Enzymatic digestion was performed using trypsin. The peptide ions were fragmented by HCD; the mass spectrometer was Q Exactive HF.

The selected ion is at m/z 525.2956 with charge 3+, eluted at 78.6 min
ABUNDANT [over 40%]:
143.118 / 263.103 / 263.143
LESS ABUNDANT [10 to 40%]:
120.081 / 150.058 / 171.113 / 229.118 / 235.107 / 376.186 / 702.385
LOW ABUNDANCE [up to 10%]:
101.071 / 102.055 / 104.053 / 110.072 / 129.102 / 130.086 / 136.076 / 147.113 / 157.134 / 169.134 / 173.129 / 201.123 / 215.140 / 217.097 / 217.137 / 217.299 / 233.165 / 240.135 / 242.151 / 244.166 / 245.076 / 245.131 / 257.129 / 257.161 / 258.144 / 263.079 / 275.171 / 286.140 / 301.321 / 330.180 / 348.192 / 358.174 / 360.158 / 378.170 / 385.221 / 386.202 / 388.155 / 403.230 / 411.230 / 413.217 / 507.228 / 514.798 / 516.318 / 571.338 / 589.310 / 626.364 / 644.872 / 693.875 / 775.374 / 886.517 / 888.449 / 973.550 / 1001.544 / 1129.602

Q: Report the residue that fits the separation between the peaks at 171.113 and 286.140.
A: Observed difference: 115.027. Matching residue: aspartate (D). Residue mass: 115.027.

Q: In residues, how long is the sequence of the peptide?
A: 14 amino acid residues.

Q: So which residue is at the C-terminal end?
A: It is lysine (K).

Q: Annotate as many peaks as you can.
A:
m/z 101.071: Q immonium
m/z 120.081: F immonium
m/z 129.102: y1-H2O+
m/z 130.086: y1-NH3+
m/z 143.118: a2+
m/z 147.113: y1+
m/z 171.113: b2+
m/z 257.161: y2-H2O+
m/z 258.144: a3+
m/z 275.171: y2+
m/z 286.140: b3+
m/z 376.186: int IDF
m/z 385.221: y3-H2O+
m/z 386.202: y3-NH3+
m/z 403.230: y3+
m/z 514.798: y9++
m/z 516.318: y4+
m/z 571.338: y10++
m/z 644.872: y11++
m/z 693.875: y12-NH3++
m/z 702.385: y12++

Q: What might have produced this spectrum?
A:
- GIDFIGRDALLQQK (confidence 99%)

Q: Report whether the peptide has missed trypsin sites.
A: The peptide has 1, after R7.